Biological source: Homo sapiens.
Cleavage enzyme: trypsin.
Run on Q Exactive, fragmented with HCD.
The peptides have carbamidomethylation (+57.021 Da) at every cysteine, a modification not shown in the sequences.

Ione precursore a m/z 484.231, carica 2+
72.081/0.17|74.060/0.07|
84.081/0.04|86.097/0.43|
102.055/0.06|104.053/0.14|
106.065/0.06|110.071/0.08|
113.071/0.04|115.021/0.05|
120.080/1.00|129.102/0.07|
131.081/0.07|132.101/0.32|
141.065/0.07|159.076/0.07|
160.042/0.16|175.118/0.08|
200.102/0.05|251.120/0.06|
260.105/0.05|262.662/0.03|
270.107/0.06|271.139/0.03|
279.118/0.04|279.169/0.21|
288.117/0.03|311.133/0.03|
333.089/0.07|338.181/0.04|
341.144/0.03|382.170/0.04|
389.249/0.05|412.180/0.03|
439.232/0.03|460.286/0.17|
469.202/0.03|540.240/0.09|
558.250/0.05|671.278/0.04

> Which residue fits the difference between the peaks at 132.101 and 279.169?
The peaks are 147.068 apart, matching phenylalanine (F) with residue mass 147.068.

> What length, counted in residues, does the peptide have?
Its length is 10 residues.

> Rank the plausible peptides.
GTEAAGAMFL - firm, 99%

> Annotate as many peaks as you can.
74.060: T immonium
86.097: L/I immonium
102.055: E immonium
104.053: M immonium
120.080: F immonium
131.081: a2
132.101: y1
141.065: b2-H2O
159.076: b2
200.102: int AAG
260.105: int GAM
270.107: b3-H2O
271.139: int AAGA
279.169: y2
288.117: b3
341.144: b4-H2O
412.180: b5-H2O
469.202: b6-H2O
540.240: b7-H2O
558.250: b7
671.278: b8-H2O

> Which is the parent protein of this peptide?
Alpha-1-antitrypsin (SERPINA1, P01009), residues 368 to 377.

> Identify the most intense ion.
At m/z 120.080 the ion is F immonium, which denotes the immonium ion of phenylalanine.

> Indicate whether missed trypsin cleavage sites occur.
No missed sites.

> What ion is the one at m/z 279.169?
The signal at m/z 279.169 is annotated y2: the last 2 residues (FL), charge 1+.